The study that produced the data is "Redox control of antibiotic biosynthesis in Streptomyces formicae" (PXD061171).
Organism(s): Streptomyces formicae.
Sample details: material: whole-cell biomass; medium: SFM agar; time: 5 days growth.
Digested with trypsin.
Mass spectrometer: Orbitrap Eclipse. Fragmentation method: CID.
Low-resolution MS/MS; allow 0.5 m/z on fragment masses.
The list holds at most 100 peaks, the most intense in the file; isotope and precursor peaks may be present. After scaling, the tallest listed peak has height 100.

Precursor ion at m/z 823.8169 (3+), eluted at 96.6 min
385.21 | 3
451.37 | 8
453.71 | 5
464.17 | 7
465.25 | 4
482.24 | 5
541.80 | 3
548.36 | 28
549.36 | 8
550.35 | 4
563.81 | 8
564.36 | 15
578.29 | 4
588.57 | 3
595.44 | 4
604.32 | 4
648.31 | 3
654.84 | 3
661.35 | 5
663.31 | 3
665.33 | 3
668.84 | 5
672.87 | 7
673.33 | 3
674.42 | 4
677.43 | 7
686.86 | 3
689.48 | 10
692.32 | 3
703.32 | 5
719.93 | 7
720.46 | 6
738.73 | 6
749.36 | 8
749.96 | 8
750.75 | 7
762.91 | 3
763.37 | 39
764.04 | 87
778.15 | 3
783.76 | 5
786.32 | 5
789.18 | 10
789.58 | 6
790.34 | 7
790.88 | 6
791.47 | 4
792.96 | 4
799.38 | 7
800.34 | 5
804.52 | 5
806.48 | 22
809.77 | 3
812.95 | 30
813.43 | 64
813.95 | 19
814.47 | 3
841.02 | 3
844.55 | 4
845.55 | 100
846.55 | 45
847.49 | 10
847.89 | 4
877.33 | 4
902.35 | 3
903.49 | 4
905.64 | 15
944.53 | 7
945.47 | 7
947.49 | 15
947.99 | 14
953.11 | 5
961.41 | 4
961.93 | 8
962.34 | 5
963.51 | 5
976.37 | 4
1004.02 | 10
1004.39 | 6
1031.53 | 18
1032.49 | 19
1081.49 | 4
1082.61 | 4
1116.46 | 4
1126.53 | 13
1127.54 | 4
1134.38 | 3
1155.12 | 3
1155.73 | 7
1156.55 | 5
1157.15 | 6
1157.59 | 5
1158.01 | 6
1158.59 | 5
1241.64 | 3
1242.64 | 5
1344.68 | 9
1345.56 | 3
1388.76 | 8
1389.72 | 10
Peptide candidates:
1) [+304.2071]-AQGLDLEPLFHVPSLPK[+304.2071] [almost certain]
Mods: a TMTpro tag on the N-terminus and a TMTpro tag on K17
Error: +0.0 ppm
Intensity explained: 36%
Bond coverage: 10 of 16
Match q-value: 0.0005
Measured neutral mass: 2468.429 Da
Order not fixed by the main ion series: A1-L4, L6-E7, P8-L9, P13-S14
Fragment matches: 845.55 -> y5; 813.43 -> b12++; 846.55 -> y5 iso1; 763.37 -> b11++; 548.36 -> y2; 1031.53 -> b7; 961.93 -> b15++; 549.36 -> y2 iso1; 1388.76 -> b10; 451.37 -> y1; 719.93 -> y10++; 944.53 -> y6; 661.35 -> y3; 674.42 -> b4; 1241.64 -> b9; 841.02 -> y12++